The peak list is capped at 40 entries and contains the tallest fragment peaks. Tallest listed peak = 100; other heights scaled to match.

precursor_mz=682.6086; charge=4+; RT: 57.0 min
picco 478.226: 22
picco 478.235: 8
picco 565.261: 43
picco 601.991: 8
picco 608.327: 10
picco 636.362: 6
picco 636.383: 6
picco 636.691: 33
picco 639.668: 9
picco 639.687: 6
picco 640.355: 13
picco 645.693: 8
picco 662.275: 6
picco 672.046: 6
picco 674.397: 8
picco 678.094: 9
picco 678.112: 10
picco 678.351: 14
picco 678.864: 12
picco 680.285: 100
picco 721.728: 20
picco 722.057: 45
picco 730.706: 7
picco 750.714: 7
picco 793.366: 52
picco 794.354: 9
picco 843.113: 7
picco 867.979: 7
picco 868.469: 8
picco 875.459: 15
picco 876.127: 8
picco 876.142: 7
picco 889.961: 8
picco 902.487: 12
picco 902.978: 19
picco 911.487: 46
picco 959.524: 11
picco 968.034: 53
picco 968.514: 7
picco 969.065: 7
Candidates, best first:
- NSFHDVYKFIRLLTSILDSSERS [very likely, 90%]
Elemental formula: C122H191N33O38
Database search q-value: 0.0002
Protein match: Kynureninase (Kynu, Q9CXF0)
Position in protein: 442-464
Measured neutral mass: 2726.405 Da
Order not fixed by the main ion series: N1-T14, S20-S23
Annotated peaks: y4 = 478.23, y5 = 565.26, b16^3 = 645.69, y6-H2O = 662.28, precursor-H2O^4 = 678.11, precursor-NH3^4 = 678.35, y6 = 680.29, b18^3 = 721.73, b18^3 M+1 = 722.06, y7 = 793.37, b14^2 = 867.98, b15-H2O^2 = 902.49, b15-NH3^2 = 902.98, b15^2 = 911.49, b16-NH3^2 = 959.52, b16^2 = 968.03

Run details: Sample: Mus musculus. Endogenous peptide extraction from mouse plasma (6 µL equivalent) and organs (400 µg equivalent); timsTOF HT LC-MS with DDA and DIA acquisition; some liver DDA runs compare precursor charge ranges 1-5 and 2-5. Recorded for this sample: material: liver; extract: endogenous peptide extract. The spectra come from peptides that were not subjected to protease digestion. The measurements were made on timsTOF HT.